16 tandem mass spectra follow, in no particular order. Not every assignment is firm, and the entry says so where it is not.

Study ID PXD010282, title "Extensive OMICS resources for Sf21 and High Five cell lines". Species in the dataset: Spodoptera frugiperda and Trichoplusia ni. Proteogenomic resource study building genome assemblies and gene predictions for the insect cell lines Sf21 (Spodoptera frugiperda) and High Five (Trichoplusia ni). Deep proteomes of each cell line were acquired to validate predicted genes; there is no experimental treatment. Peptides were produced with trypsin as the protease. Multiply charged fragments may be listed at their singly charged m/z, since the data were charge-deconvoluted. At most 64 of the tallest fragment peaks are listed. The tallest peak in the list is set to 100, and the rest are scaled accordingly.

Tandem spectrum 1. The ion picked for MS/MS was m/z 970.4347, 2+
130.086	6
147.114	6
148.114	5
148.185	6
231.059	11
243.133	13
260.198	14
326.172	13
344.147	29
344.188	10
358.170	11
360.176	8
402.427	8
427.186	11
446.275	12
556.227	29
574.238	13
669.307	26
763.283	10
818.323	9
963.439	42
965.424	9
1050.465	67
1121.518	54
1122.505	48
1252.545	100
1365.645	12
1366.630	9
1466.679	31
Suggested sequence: DDLETLMASGNC[Carbamidomethyl]ADWIK picked at isotope +1
Reliability: almost certain
Intensity explained: 75%
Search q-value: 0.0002
Order not shown by the fragments: G10-D14
Peak identities:
- y1-NH3, 130.086
- y1, 147.114
- b2, 231.059
- internal LE, 243.133
- y2, 260.198
- b3, 344.147
- y3, 446.275
- b5-H2O, 556.227
- b5, 574.238
- b6-H2O, 669.307
- y8, 963.439
- y9, 1050.465
- y10, 1121.518
- y11, 1252.545
- y12, 1365.645
- y13, 1466.679

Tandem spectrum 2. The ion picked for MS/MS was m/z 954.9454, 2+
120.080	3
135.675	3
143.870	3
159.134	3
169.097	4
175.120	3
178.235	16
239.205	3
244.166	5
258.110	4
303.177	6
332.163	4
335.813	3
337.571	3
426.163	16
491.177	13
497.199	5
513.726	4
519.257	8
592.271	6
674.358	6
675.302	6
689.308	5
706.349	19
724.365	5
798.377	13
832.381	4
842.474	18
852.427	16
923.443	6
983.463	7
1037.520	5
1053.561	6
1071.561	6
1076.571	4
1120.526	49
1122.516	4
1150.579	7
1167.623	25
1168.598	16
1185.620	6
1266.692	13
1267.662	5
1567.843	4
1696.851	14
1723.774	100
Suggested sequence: ALPDDYIHMFLSNSER picked at isotope +1
Reliability: more likely than not
Peak identities:
- imm. F, 120.080
- y1, 175.120
- internal PDDY, 491.177
- y5, 592.271
- b6, 675.302
- y7, 852.427
- y8, 983.463
- y9, 1120.526
- y14, 1723.774

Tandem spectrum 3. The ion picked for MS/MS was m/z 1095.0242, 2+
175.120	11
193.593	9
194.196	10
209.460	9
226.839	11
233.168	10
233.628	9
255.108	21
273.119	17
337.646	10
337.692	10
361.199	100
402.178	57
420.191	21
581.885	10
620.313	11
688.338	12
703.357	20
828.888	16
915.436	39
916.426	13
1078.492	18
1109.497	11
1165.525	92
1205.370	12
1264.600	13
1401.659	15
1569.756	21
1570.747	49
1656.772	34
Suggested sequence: [Carbamyl]-GATFLSPAHVSYPDQVDWR
Reliability: highly likely
Intensity explained: 73%
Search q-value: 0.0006
Order not shown by the fragments: G1-T3, P7-A8, P13-D14, Q15-D17
Peak identities:
- y1, 175.120
- b3-H2O, 255.108
- b3, 273.119
- y2, 361.199
- b4-H2O, 402.178
- b4, 420.191
- b6, 620.313
- y5, 703.357
- y14^2+, 828.888
- y7, 915.436
- y8, 1078.492
- y9, 1165.525
- y10, 1264.600
- y11, 1401.659
- y13, 1569.756
- y14, 1656.772

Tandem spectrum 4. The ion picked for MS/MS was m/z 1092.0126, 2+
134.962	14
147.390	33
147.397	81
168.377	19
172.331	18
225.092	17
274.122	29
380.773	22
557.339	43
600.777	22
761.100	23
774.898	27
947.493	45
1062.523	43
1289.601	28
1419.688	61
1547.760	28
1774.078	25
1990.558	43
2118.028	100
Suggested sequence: LC[Carbamidomethyl]M[Oxidation]VDKDELDTTGMPLTAR picked at isotope +1
Reliability: highly likely
Intensity explained: 35%
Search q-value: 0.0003
Order not shown by the fragments: L1-C2, M3-D5, D7-L9, T11-M14, P15-R19
Peak identities:
- b2, 274.122
- y5, 557.339
- y9, 947.493
- y10, 1062.523
- y13, 1419.688
- y14, 1547.760

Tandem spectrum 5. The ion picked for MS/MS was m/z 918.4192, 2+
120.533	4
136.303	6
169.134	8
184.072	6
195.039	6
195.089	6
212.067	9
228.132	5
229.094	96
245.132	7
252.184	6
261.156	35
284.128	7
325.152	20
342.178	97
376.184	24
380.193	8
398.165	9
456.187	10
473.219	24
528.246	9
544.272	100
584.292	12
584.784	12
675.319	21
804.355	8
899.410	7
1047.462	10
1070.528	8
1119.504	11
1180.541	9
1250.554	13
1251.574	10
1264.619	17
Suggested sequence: NNLMLMDTVEMPAN[Deamidated]NK
Reliability: highly likely
Intensity explained: 76%
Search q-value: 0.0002
Order not shown by the fragments: D7-V9, P12-A13, N15-K16
Peak identities:
- b2-NH3, 212.067
- b2, 229.094
- internal LM, 245.132
- y2, 261.156
- b3-NH3, 325.152
- b3, 342.178
- y3, 376.184
- internal PAN[Deamidated]N, 398.165
- b4-NH3, 456.187
- b4, 473.219
- y5, 544.272
- y6, 675.319
- y7, 804.355
- y10, 1119.504
- y11, 1250.554

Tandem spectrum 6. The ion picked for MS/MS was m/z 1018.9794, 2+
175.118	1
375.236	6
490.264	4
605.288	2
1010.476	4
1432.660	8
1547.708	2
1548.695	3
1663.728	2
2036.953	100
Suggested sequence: AHEELLTSLGFPDDDSIR + a sodium ion in place of a proton (+21.982 Da) (site open)
Reliability: about even
Peak identities:
- y1, 175.118
- y3, 375.236
- y4, 490.264
- y5, 605.288
- precursor-NH3^2+, 1010.476
- b13, 1432.660
- b14, 1547.708
- precursor, 2036.953

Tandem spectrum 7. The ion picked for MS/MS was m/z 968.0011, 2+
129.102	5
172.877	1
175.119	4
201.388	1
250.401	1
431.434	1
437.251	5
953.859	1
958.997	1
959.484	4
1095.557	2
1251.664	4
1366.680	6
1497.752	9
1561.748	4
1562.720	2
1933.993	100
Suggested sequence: GAVKPDDRPLWFDVYR picked at isotope +1
Reliability: highly likely
Intensity explained: 89%
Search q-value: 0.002
Order not shown by the fragments: G1-D6, P9-D13, V14-Y15
Peak identities:
- y1, 175.119
- y3, 437.251
- precursor-NH3^2+, 958.997
- y8, 1095.557
- y9, 1251.664
- y10, 1366.680
- b13, 1497.752
- y12-NH3, 1561.748
- precursor, 1933.993

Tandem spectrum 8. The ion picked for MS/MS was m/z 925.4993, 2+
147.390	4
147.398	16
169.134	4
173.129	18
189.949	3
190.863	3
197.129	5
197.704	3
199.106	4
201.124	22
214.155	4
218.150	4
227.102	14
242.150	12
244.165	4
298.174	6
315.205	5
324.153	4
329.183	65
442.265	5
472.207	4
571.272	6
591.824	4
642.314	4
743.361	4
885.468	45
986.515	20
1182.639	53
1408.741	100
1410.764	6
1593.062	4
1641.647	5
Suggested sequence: SLQLPEPVTPSASEVAPK
Reliability: highly likely
Intensity explained: 87%
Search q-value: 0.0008
Order not shown by the fragments: S1-L2, P5-E6, P7-V8, P10-V15, P17-K18
Peak identities:
- internal PV-CO, 169.134
- a2, 173.129
- internal PV, 197.129
- internal TP, 199.106
- b2, 201.124
- internal LQ-CO, 214.155
- internal PE, 227.102
- internal LQ, 242.150
- y2, 244.165
- y3-NH3, 298.174
- y3, 315.205
- b3, 329.183
- b4, 442.265
- internal PSASE, 472.207
- internal PSASEV, 571.272
- y12^2+, 591.824
- y9, 885.468
- y10, 986.515
- y12, 1182.639
- y14, 1408.741

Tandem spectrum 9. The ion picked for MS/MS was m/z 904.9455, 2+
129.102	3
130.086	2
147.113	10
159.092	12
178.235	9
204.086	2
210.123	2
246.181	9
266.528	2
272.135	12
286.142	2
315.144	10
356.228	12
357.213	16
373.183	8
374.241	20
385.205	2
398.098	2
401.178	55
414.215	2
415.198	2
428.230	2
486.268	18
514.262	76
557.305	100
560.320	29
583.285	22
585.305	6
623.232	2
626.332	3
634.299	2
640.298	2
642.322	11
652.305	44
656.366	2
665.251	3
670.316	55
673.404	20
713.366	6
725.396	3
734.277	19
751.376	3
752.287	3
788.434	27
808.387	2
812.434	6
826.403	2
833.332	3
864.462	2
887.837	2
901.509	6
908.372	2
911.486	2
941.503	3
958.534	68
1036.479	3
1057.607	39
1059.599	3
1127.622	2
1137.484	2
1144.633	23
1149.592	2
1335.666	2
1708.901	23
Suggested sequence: RDELC[Trioxidation]SVGLDLWQVK
Reliability: highly likely
Intensity explained: 61%
Order not shown by the fragments: R1-D2
Peak identities:
- y1-H2O, 129.102
- y1-NH3, 130.086
- y1, 147.113
- imm. W, 159.092
- y2, 246.181
- b2, 272.135
- internal GLD, 286.142
- internal WQ, 315.144
- y3-H2O, 356.228
- y3-NH3, 357.213
- a3, 373.183
- y3, 374.241
- internal VGLD, 385.205
- b3, 401.178
- internal WQV, 414.215
- internal DLW, 415.198
- internal LWQ, 428.230
- a4, 486.268
- b4, 514.262
- y4, 560.320
- b5, 665.251
- y5, 673.404
- b6-H2O, 734.277
- b6, 752.287
- y6, 788.434
- y7, 901.509
- b8, 908.372
- y8-NH3, 941.503
- y8, 958.534
- y9, 1057.607
- y10-NH3, 1127.622
- y10, 1144.633

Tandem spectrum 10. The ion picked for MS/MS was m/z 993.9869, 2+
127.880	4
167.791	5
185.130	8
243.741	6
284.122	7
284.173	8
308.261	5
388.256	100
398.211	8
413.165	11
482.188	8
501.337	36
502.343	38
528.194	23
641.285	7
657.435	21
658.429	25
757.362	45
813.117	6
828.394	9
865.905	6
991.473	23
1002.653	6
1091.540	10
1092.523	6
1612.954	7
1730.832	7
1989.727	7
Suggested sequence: IAAPGEEDIVYAPDFNHK picked at isotope +1
Reliability: highly likely
Intensity explained: 34%
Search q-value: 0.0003
Order not shown by the fragments: I1-A2, P4-V10, P13-F15, H17-K18
Peak identities:
- b2, 185.130
- internal PGE, 284.122
- y2, 284.173
- y3, 398.211
- internal PGEE, 413.165
- internal PGEED, 528.194
- y6, 757.362
- y7, 828.394
- y15^2+, 865.905
- y8, 991.473
- y15, 1730.832

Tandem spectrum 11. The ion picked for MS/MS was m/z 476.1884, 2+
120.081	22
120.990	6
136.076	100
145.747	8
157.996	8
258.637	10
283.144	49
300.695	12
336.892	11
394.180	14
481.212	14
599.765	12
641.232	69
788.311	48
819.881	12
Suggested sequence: YFC[Carbamidomethyl]SSC[Carbamidomethyl]K
Reliability: almost certain
Intensity explained: 80%
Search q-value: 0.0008
Order not shown by the fragments: S5-K7
Peak identities:
- imm. F, 120.081
- imm. Y, 136.076
- a2, 283.144
- y3, 394.180
- y4, 481.212
- y5, 641.232
- y6, 788.311

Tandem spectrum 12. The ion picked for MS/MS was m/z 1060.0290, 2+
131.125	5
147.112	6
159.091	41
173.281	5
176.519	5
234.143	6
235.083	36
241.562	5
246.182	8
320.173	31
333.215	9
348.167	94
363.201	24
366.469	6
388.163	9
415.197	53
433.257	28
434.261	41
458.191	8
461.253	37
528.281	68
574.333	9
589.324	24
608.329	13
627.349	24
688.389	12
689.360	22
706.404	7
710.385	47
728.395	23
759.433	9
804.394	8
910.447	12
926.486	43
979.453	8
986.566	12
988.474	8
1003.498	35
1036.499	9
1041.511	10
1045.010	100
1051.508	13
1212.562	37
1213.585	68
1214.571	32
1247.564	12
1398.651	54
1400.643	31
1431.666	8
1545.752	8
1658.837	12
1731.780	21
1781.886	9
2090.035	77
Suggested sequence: HN[Ammonia-loss]LILDDEEANIAVLDDVK
Reliability: more likely than not
Peak identities:
- y1, 147.112
- b2, 235.083
- y2, 246.182
- a3, 320.173
- b3, 348.167
- a4, 433.257
- b4, 461.253
- b5, 574.333
- y5, 589.324
- y6, 688.389
- b6, 689.360
- y7, 759.433
- b7, 804.394
- y9, 986.566
- precursor-NH3^2+, 1051.508
- b11, 1247.564
- b13, 1431.666
- y14, 1545.752
- y15, 1658.837

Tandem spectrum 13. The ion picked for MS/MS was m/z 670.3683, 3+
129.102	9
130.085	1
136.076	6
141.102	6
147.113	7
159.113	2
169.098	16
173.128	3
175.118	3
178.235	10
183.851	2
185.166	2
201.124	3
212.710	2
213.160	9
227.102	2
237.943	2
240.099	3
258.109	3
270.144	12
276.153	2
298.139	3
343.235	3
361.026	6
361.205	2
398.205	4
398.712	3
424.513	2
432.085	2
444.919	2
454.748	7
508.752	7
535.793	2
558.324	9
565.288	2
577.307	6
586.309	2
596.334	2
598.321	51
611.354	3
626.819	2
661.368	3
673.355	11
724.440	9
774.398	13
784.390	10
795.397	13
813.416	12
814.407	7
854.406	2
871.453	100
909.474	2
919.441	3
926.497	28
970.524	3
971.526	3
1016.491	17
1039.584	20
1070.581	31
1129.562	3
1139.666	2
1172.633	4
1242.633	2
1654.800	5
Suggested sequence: DSIKPGQSLLVPTN[Deamidated]NTPVK
Reliability: highly likely
Intensity explained: 60%
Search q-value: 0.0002
Order not shown by the fragments: D1-G6, Q7-S8, N15-T16, P17-V18
Peak identities:
- y1-H2O, 129.102
- y1-NH3, 130.085
- y1, 147.113
- internal SI-CO, 173.128
- internal LV-CO, 185.166
- internal SI, 201.124
- internal LV, 213.160
- b3-H2O, 298.139
- y3, 343.235
- b8-H2O^2+, 398.205
- b9-H2O^2+, 454.748
- y5, 558.324
- b6, 598.321
- y6, 673.355
- y7, 774.398
- b8-H2O, 795.397
- b8, 813.416
- y8, 871.453
- b9-NH3, 909.474
- b9, 926.497
- y9, 970.524
- y9 iso1, 971.526
- b10, 1039.584

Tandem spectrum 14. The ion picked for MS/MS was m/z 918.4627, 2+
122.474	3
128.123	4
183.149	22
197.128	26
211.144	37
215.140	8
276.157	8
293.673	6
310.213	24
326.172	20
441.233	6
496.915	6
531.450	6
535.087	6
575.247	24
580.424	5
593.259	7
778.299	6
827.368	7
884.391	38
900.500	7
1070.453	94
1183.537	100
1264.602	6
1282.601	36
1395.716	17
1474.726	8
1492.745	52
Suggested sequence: ITEPLVLGEGPHW[Oxidation]DEK
Reliability: more likely than not
Peak identities:
- internal PL-CO, 183.149
- b2-H2O, 197.128
- internal PL, 211.144
- b2, 215.140
- y2, 276.157
- internal PLV, 310.213
- b3-H2O, 326.172
- b4, 441.233
- y4-H2O, 575.247
- y4, 593.259
- y6, 827.368
- y7, 884.391
- y9, 1070.453
- y10, 1183.537
- y11-H2O, 1264.602
- y11, 1282.601
- y13-H2O, 1474.726
- y13, 1492.745

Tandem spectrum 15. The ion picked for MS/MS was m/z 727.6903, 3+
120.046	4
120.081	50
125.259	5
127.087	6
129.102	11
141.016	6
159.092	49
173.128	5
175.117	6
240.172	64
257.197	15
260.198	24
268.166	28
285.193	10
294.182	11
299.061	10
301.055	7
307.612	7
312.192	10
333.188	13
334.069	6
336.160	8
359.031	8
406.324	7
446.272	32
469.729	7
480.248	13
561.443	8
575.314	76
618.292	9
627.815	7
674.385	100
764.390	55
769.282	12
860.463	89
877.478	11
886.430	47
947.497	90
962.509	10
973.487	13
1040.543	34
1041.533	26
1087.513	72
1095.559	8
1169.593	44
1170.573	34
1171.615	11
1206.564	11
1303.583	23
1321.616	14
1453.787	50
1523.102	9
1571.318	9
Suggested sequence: SIRPETSDSNFSWVELGTR
Reliability: almost certain
Intensity explained: 52%
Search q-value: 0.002
Order not shown by the fragments: S1-D8, S9-N10, G17-T18
Peak identities:
- imm. F, 120.081
- imm. W, 159.092
- a2, 173.128
- y1, 175.117
- y3, 333.188
- y4, 446.272
- y5, 575.314
- y6, 674.385
- y7, 860.463
- b8, 886.430
- y8, 947.497
- b10, 1087.513
- b12-H2O, 1303.583
- b12, 1321.616

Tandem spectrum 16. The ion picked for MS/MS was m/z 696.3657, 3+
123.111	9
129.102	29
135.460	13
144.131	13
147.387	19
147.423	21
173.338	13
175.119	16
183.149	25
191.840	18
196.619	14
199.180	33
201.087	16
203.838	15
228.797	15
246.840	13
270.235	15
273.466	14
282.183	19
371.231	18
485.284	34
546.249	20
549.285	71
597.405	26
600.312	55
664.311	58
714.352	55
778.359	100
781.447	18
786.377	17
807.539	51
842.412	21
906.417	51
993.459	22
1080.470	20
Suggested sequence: IIKLEPIAESSGANN[Deamidated]GAM[Oxidation]VR
Reliability: highly likely
Intensity explained: 63%
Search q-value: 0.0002
Order not shown by the fragments: I1-E5, P6-I7, A8-E9, G12-A13, G16-V19
Peak identities:
- y1, 175.119
- a2, 199.180
- internal AE, 201.087
- internal PIA, 282.183
- internal KLE, 371.231
- y5-CH4SO, 485.284
- y5, 549.285
- b5, 597.405
- y6-CH4SO, 600.312
- y6, 664.311
- y7, 778.359
- b7, 807.539
- y9-CH4SO, 842.412
- y9, 906.417
- y10, 993.459
- y11, 1080.470